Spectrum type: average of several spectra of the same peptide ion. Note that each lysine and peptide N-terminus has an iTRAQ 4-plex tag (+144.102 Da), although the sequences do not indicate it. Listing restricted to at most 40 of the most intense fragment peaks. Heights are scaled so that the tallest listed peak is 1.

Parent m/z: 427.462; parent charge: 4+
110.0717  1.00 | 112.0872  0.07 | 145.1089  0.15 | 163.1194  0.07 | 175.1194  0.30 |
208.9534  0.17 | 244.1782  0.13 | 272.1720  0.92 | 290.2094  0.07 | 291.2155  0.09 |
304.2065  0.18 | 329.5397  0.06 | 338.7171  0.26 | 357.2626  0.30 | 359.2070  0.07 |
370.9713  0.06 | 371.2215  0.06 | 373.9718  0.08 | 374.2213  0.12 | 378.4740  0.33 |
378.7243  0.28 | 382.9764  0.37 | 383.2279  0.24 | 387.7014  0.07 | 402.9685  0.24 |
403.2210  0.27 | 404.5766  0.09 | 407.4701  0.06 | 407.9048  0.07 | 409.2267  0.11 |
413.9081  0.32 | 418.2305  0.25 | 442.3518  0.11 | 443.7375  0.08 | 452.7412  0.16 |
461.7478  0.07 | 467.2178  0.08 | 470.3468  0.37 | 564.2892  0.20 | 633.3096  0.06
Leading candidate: VLLHS[Phospho]PGRPS[Phospho]SPR
Est. probability: 0.55
Alternatives: VLLHS[Phospho]PGRPSS[Phospho]PR - 0.40
Protein match: PDZ and LIM domain protein 2 (Pdlim2, Q8R1G6) | Position in protein: 195-207 | Species: Mus musculus
Assigned peaks for the first candidate: y1 (175.1194), y2 (272.1720), y3 (359.2070), y8²⁺ (467.2178), b1 (244.1782), b2 (357.2626), b3 (470.3468), b4²⁺ (304.2065), b5²⁺ (387.7014), y8-H3PO4²⁺ (418.2305), b5-H3PO4²⁺ (338.7171), a3 (442.3518), precursor-H3PO4⁴⁺ (402.9685), Imm-H (110.0717), Imm-R-NH3 (112.0872), tag ion (145.1089), precursor-H3PO4⁴⁺ 13C (403.2210)

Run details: The sample under study is from Mus musculus. Dissociation method: HCD.